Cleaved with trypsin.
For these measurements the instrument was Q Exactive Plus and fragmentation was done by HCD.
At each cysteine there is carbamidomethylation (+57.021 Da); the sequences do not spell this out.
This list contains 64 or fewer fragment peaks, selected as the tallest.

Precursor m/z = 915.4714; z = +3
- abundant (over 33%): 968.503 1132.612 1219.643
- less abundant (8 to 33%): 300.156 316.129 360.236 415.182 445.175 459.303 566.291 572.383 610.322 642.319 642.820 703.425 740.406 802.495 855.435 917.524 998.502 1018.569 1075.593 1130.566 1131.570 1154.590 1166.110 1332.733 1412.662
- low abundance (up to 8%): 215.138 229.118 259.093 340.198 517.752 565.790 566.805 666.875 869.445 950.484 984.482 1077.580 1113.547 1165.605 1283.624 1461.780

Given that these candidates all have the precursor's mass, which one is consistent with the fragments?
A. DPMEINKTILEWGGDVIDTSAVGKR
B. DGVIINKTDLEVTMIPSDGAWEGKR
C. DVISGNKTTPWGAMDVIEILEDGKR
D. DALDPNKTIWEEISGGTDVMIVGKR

Choice D, DALDPNKTIWEEISGGTDVMIVGKR. Matched b and y ions by option: 3 for A, 1 for B, 2 for C and 24 for D.

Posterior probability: 99%
Marked peaks:
ion	m/z
y12	1219.643
y11	1132.612
b9	968.503
b12	1412.662
y6	703.425
y10	1075.593
y12^2+	610.322
y4	459.303
b4	415.182
y7	802.495
b3	300.156
y9	1018.569
y3	360.236
y21^2+ isotope	1166.110
y8	917.524
b8	855.435
int WE	316.129
y13	1332.733
b10	1154.590
int PNKTIW	740.406
b11^2+ isotope	642.820
b11^2+	642.319
y5	572.383
int EE	259.093
y21^2+	1165.605
b11	1283.624
y14	1461.780
int PNK	340.198
b9-18	950.484
y13^2+	666.875
y11^2+	566.805
int TI	215.138
int LD	229.118